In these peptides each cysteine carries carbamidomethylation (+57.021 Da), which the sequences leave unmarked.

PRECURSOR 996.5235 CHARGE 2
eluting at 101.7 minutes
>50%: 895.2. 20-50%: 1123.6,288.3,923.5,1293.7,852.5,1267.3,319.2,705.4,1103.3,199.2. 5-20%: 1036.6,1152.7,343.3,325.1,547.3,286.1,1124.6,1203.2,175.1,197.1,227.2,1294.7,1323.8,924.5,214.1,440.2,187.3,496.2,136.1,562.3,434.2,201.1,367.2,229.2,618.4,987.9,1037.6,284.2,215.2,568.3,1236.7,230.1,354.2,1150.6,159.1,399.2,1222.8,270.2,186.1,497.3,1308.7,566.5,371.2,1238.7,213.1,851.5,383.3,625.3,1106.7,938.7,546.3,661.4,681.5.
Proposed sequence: LIGTEGQGLSIAFSALDSGR (99%)
Modifications: none
Calculated monoisotopic mass: 1991.0324 Da
Precursor mass error: +0.0 ppm
Intensity explained: 47%
Bond coverage: 13 of 19
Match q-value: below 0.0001
Protein match: Acyl-CoA dehydrogenase (MSMEG_0108, A0QNN6)
Residues: 224-243
Neutral mass: 1991.032 Da
Matched peaks:
175.1 y1
319.2 y3
434.2 y4
547.3 y5
618.4 y6
705.4 y7
923.5 y9
1036.6 y10
1123.6 y11
562.3 y11++
1236.7 y12
1293.7 y13
227.2 b2
284.2 b3
214.1 y2-H2O
1106.7 y11-NH3
367.2 b4-H2O
496.2 b5-H2O
681.5 b7-H2O
851.5 b9-H2O
938.7 b10-H2O
199.2 a2
852.5 y8 or b9-NH3
987.9 precursor-H2O++
924.5 y9 13C
1037.6 y10 13C
1124.6 y11 13C
1294.7 y13 13C

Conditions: The sample analysed here came from Mycolicibacterium smegmatis. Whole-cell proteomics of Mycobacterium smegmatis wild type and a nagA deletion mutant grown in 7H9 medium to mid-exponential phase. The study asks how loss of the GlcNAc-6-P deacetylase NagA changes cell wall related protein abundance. Conditions of this sample: material: whole cells; medium: Middlebrook 7H9; time: mid-exponential phase (OD600 0.8); genotype: wild type. The digest was prepared with trypsin. The instrument used was Orbitrap Fusion. Expect fragment mass errors of up to 0.5 m/z.